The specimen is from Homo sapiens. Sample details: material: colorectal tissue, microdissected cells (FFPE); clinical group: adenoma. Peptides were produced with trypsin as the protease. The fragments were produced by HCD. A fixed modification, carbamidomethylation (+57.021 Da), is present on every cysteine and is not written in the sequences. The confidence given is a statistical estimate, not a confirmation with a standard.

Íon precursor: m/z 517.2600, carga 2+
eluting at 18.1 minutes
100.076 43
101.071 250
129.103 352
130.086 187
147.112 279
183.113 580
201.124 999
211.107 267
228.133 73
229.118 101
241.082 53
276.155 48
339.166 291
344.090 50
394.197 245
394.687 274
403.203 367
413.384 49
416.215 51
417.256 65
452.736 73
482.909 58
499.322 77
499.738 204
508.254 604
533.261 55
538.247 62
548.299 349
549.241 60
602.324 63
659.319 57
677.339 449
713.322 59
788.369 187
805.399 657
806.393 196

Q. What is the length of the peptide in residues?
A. It has 8 residues.

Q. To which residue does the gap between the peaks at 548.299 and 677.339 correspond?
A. Delta = 129.040; match: glutamate (E) (residue mass 129.043).

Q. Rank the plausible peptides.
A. EVQEMRNK (0.99)

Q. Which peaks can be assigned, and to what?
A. 101.07 -> imm. Q | 129.10 -> y1-H2O | 130.09 -> y1-NH3 | 147.11 -> y1 | 201.12 -> a2 | 211.11 -> b2-H2O | 228.13 -> internal VQ | 229.12 -> b2 | 339.17 -> b3-H2O | 394.20 -> y6-H2O^2 | 394.69 -> y6-NH3^2 | 403.20 -> y6^2 | 417.26 -> y3 | 452.74 -> y7^2 | 508.25 -> precursor-H2O^2 | 548.30 -> y4 | 677.34 -> y5 | 788.37 -> y6-NH3 | 805.40 -> y6